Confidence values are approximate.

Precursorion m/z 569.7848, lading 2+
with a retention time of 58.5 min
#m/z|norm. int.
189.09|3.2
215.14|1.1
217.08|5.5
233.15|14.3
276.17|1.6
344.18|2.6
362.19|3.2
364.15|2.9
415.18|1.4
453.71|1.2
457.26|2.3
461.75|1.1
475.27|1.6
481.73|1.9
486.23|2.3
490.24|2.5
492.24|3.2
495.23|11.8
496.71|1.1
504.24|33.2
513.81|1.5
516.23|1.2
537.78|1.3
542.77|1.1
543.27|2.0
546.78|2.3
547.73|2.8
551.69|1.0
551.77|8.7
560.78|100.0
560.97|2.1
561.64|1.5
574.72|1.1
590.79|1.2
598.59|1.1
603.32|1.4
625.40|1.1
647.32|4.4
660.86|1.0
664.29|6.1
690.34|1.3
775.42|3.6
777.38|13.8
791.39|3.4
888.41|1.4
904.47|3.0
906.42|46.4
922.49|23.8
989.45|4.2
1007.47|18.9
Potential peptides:
1) SEFKGDLETL [0.99]
Calculated monoisotopic mass: 1137.5554 Da | Error: -0.3 ppm | Organism: Homo sapiens | Stretches of unproven order: S1-E2, G5-D6
Fragment assignments: a2 (189.09), y2-18 (215.14), b2 (217.08), y2 (233.15), FK internal (276.17), y3-18 (344.18), y3 (362.19), b3 (364.15), GDLE internal (415.18), b8^2+ (453.71), y4-18 (457.26), y8^2+ (461.75), y4 (475.27), b4 (492.24), b9-18^2+ (495.23), b9^2+ (504.24), p-18^2+ (560.78), y6 (647.32), b6 (664.29), y7 (775.42), b7 (777.38), b8-18 (888.41), y8-18 (904.47), b8 (906.42), y8 (922.49), b9-18 (989.45), b9 (1007.47)

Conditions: The sample analysed here came from Homo sapiens. These peptides were analyzed without prior protease digestion. The instrument in this experiment was LTQ Orbitrap; ions were fragmented by CID.